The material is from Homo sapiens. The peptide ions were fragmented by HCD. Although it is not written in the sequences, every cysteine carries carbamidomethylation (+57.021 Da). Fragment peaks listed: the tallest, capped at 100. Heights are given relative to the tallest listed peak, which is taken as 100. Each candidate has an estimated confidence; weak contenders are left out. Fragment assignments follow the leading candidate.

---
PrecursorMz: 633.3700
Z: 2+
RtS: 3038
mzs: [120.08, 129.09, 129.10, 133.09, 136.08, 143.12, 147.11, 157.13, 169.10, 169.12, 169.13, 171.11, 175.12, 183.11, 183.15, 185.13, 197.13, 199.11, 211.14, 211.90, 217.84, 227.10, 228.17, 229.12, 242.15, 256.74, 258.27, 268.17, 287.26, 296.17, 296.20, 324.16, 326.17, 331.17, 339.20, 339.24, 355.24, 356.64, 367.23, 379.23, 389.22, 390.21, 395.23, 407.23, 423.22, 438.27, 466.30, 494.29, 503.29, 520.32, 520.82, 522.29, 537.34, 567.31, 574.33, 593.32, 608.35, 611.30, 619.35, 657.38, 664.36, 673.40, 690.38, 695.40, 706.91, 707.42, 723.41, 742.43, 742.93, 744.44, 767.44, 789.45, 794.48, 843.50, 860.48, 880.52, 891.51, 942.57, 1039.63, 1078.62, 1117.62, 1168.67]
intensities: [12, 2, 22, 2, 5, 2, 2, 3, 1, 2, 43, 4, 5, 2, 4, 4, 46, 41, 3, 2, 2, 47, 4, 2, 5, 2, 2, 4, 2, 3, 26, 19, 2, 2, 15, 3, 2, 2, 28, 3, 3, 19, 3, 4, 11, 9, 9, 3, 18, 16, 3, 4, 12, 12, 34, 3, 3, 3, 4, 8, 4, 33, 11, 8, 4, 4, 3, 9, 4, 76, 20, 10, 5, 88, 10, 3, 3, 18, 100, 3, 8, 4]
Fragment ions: y11 = 1039.63, y9 = 843.50, y8 = 744.44, b2 = 227.10, internal PV = 197.13, internal PV-CO = 169.13, a2 = 199.11, y6 = 574.33, y7 = 673.40, internal PVVA = 367.23, internal PVV = 296.20, y4 = 390.21, b3 = 324.16, y10 = 942.57, y5 = 503.29, internal PVVAVA = 537.34, b4 = 423.22, internal PVVAV = 466.30, internal AVA = 242.15, y1 = 175.12, y12 = 1168.67, b5 = 522.29, internal VA = 171.11, internal AL = 185.13, internal AL-CO = 157.13, a4 = 395.23, b6 = 593.32, a5 = 494.29, internal AVAL = 355.24, internal EPV = 326.17, internal VA-CO = 143.12
Match: PEPVVAVALGASR (strong)
Mods: none
Calculated monoisotopic mass: 1264.7139 Da
Explained intensity: 72%
Taxon: Homo sapiens
Residues the ladder does not order: G10-S12